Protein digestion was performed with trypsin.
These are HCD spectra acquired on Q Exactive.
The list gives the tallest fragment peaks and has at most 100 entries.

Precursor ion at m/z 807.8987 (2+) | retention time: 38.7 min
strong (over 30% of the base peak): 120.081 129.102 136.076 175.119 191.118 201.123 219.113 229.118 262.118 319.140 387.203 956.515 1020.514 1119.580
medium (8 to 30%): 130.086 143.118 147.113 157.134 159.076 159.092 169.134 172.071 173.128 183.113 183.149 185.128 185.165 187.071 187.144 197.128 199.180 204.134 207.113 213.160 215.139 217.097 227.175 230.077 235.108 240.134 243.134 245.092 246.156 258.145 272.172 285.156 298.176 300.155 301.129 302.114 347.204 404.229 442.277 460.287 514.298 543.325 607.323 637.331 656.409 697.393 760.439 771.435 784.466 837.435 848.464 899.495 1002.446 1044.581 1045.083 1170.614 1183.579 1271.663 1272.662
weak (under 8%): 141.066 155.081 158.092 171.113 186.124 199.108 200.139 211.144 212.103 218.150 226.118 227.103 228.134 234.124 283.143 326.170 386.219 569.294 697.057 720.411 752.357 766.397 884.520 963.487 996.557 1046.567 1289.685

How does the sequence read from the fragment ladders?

Charge 2+ and m/z 807.8987 put the neutral mass of the precursor at 1613.783 Da.

Stepping through the y ions from the C-terminus, beginning from water plus a proton (19.018):
y1 175.119: +156.101 = R
y2 246.156: +71.037 = A
y3 347.204: +101.048 = T
y4 460.287: +113.083 = L/I
y5 607.323: +147.036 = M(+15.99)
y6 720.411: +113.088 = L/I
y7 848.464: +128.053 = Q
y8 963.487: +115.023 = D
y9 1020.514: +57.027 = G
y10 1183.579: +163.065 = Y
Last y -> MH+ (whole peptide): 431.21 = a stretch that the mass alone does not identify

b fragments, read from the N-terminus, starting with one proton (1.007):
b2 262.118: +261.111 = possibly F + N (order not shown)
b3 319.140: +57.022 = G

From b 319.140, y 1183.579 and the neutral mass: 113.08 = L/I

That gives [261.111]GLYGDQLM[Oxidation]LTAR; these steps do not settle the rest. L = Leu or Ile.

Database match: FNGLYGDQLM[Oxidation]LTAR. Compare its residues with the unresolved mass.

FN weighs 261.111, for the gap of 261.111.
Peptide mass: 1613.787 Da (calculated).

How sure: confident
Peak identities: {"y1": 175.12, "y2": 246.16, "y3": 347.20, "y4": 460.29, "y5": 607.32, "y6": 720.41, "y7": 848.46, "y8": 963.49, "y9": 1020.51, "y10": 1183.58, "b2": 262.12, "b3": 319.14, "y1-17": 158.09, "y4-18": 442.28, "y5-64": 543.33, "y6-64": 656.41, "y7-64": 784.47, "y8-64": 899.50, "y9-64": 956.52, "y10-64": 1119.58, "y12-64": 1289.69, "b2-17": 245.09, "b3-18": 301.13, "b3-17": 302.11, "a2": 234.12, "internal NGL": 285.16, "immonium F": 120.08, "immonium Y": 136.08}